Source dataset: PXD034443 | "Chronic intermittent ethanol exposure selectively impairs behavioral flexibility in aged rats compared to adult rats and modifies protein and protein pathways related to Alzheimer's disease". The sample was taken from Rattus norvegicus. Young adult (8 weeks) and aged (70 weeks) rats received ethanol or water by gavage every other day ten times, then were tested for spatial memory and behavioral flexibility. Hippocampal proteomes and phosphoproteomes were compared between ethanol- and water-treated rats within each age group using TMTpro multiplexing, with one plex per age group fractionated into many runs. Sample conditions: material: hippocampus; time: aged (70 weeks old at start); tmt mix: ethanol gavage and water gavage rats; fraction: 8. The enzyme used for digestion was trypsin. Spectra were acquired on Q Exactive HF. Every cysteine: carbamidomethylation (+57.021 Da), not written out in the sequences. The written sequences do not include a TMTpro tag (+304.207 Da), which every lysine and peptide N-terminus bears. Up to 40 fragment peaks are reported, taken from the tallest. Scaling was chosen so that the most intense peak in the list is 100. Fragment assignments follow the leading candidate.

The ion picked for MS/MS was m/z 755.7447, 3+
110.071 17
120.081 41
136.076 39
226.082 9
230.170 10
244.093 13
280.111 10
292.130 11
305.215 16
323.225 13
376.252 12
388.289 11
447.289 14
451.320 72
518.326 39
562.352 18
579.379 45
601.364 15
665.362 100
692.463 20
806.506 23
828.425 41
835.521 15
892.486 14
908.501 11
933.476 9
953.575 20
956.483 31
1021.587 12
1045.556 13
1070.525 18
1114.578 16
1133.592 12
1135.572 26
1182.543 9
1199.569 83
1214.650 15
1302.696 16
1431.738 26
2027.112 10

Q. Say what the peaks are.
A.
y1+	451.32
y2+	579.38
y3+	692.46
y4+	806.51
y5+	953.58
b1+	376.25
b2+	447.29
b3+	518.33
b4+	665.36
b5+	828.43
b6+	956.48
b7+	1070.53
b8+	1199.57
y2-NH3+	562.35
b4-CH4SO+	601.36
b6-CH4SO+	892.49
b8-CH4SO+	1135.57
b8-NH3+	1182.54
int NE-H2O	226.08
int NE	244.09
int YQ	292.13
Imm-F	120.08
Imm-Y	136.08
cleaved tag	305.22

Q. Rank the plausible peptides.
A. AAAM[+15.9949]YQNELFNLQK
Conf.: near certain, 99%

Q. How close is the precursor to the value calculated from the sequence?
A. With a calculated m/z of 755.7446, the error comes to +0.1 ppm.

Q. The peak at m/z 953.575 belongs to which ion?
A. m/z 953.575 is y5+: the last 5 residues (FNLQK), charge 1+.

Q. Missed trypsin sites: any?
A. It has none.

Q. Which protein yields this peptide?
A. IQ motif containing GTPase activating protein 2 (Iqgap2, A0A8I6AM38), residues 340 to 353 (not unique: other genes encoding it, 1).